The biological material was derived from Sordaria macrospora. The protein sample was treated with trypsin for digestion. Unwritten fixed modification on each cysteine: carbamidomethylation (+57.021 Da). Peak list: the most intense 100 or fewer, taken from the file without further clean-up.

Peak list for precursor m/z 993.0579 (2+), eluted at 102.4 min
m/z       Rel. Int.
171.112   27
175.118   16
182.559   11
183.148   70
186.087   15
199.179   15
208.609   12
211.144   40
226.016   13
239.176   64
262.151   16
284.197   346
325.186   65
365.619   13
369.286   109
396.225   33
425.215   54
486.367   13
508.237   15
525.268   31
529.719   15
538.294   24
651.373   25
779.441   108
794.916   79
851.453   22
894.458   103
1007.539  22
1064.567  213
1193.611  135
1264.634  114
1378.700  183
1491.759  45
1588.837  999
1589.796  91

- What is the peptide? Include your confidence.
  1) LGLIPLNAEGIDQLLYSR | confident, 99%

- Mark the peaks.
  171.112 b2 | 175.118 y1 | 183.148 int IP-CO | 186.087 int NA | 211.144 int IP | 262.151 y2 | 284.197 b3 | 325.186 int PLN | 396.225 int PLNA | 425.215 y3 | 538.294 y4 | 651.373 y5 | 779.441 y6 | 794.916 y14 2+ | 851.453 y15 2+ | 894.458 y7 | 1007.539 y8 | 1064.567 y9 | 1193.611 y10 | 1264.634 y11 | 1378.700 y12 | 1491.759 y13 | 1588.837 y14

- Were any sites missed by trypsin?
  No, none.

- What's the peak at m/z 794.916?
  The ion y14 2+ accounts for m/z 794.916: the last 14 residues (PLNAEGIDQLLYSR), charge 2+.

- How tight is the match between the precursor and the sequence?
  Calculated m/z 993.0569 implies an error of +1.0 ppm.

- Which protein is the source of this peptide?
  DNA-directed RNA polymerase II subunit RPB3 (SMACR_06213, A0A8S8ZRG0), residues 77 to 94.